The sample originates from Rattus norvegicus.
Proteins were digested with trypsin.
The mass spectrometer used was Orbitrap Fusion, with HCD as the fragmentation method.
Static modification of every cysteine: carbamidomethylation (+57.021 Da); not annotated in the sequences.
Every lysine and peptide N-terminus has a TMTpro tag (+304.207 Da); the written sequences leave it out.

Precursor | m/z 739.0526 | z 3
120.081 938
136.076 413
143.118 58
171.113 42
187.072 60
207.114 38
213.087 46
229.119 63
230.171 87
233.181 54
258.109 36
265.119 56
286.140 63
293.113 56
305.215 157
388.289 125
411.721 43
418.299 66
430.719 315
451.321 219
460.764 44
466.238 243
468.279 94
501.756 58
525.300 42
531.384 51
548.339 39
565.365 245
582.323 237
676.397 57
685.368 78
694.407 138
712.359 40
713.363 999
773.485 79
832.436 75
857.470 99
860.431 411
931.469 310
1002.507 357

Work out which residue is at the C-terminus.
Lysine (K).

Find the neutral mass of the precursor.
Taking the proton mass 1.00728 off the m/z and then multiplying by 3 gives 2214.136 Da.

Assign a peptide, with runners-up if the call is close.
YGGMFAAVEGAYENK, near certain

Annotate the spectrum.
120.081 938 F immonium
136.076 413 Y immonium
143.118 58 internal-AV-CO
171.113 42 internal-AV
187.072 60 internal-EG
207.114 38 n/a
213.087 46 n/a
229.119 63 internal-VE
230.171 87 n/a
233.181 54 n/a
258.109 36 internal-EGA
265.119 56 internal-YE-CO
286.140 63 internal-VEG
293.113 56 internal-YE
305.215 157 intact tag
388.289 125 n/a
411.721 43 n/a
418.299 66 n/a
430.719 315 n/a
451.321 219 y1
460.764 44 n/a
466.238 243 n/a
468.279 94 b1
501.756 58 n/a
525.300 42 b2
531.384 51 n/a
548.339 39 y2-NH3
565.365 245 y2
582.323 237 b3
676.397 57 y3-H2O
685.368 78 a4
694.407 138 y3
712.359 40 n/a
713.363 999 b4
773.485 79 n/a
832.436 75 a5
857.470 99 y4
860.431 411 b5
931.469 310 b6
1002.507 357 b7

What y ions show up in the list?
y1, y2, y3 and y4.

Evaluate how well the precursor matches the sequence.
m/z (calc) = 739.0498; error = +3.8 ppm.

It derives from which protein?
Dihydropyrimidinase-related protein 1 (Crmp1, A0A8I6A2Y7), residues 32 to 46.